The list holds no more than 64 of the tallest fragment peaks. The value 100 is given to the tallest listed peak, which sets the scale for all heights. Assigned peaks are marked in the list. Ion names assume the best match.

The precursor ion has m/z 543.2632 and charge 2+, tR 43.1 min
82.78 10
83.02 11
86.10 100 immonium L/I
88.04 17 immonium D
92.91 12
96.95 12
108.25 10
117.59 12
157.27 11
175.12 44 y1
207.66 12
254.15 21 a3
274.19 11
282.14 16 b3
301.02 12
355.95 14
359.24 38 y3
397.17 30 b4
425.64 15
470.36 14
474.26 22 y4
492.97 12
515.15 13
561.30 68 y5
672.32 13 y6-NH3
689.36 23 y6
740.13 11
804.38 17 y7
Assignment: (-17.03)-QGLDQSDAIR (confidence 0.99)
Modified residues: cyclisation to pyroglutamate on the N-terminus | Chemical formula: C44H72N14O18 | Calculated mass: 1084.5149 Da | Intensity explained: 68% | Bond coverage: 6 of 9 | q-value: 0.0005 | Protein's organism: Nitrospira moscoviensis | Precursor neutral mass: 1084.512 Da

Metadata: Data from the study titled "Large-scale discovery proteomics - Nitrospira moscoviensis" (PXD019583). Sample: Nitrospira moscoviensis. Conditions of this sample: run type: fraction series; strain: M-1; genome: NZ_CP011801.1; material: cells; medium: NOB mineral salts medium with nitrite; setting: membrane bioreactor, steady state; extract: soluble protein fraction, high pH reversed-phase fractionated; fraction: high pH fraction 1. Digest: trypsin. Mass spectrometer: Q Exactive.